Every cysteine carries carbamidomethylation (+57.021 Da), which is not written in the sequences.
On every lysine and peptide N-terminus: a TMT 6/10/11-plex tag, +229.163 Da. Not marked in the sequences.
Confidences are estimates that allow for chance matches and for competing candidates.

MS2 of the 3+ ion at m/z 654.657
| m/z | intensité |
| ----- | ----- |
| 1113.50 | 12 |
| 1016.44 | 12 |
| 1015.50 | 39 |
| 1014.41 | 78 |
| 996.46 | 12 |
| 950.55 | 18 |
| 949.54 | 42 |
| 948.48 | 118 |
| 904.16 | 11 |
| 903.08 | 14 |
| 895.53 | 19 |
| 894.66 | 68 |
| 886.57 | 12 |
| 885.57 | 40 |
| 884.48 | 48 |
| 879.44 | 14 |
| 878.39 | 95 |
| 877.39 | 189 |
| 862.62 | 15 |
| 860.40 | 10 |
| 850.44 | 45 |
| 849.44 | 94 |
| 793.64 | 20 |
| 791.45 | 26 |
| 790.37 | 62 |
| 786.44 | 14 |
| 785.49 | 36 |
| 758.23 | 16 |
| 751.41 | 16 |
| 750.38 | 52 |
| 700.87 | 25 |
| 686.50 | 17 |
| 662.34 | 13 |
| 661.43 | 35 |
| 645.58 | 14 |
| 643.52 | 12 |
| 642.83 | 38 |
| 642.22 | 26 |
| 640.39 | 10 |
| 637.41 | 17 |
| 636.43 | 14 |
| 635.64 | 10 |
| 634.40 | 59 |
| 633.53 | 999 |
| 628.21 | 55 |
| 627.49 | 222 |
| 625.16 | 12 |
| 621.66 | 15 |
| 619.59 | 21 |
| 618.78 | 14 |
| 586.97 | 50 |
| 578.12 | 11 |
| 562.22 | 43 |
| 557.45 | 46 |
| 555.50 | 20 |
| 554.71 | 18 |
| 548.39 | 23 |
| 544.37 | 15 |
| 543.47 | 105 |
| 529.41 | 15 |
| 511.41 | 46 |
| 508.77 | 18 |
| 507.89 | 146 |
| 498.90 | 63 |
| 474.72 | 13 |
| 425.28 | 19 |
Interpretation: M[+15.9949]SAGTGVVHSEVNASDR
How sure: 99%
Modified residues: oxidation on M1 | Elemental formula: C76[13C]4H133N24[15N]O30S | Calculated mass: 1960.9475 Da | Share of listed intensity explained: 39% | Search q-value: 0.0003 | Residues the ladder does not order: M1-G6, N13-D16
Identified fragments: 507.89 [y9²⁺]; 543.47 [b9²⁺]; 557.45 [y10²⁺]; 562.22 [y5]; 586.97 [b10²⁺]; 661.43 [y6]; 662.34 [y6 13C]; 700.87 [b12²⁺]; 750.38 [b6]; 751.41 [b6 13C]; 790.37 [y7]; 791.45 [y7 13C]; 849.44 [b7]; 850.44 [b7 13C]; 877.39 [y8]; 878.39 [y8 13C]; 894.66 [b16²⁺]; 948.48 [b8]; 949.54 [b8 13C]; 1014.41 [y9]; 1015.50 [y9 13C]

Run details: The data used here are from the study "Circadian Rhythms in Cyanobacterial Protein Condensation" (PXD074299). This one is from Synechococcus elongatus PCC 7942 = FACHB-805. Enzyme used for proteolysis: trypsin. Spectra from Orbitrap Fusion Lumos, fragmentation method CID. Low-resolution MS/MS; allow 0.5 m/z on fragment masses.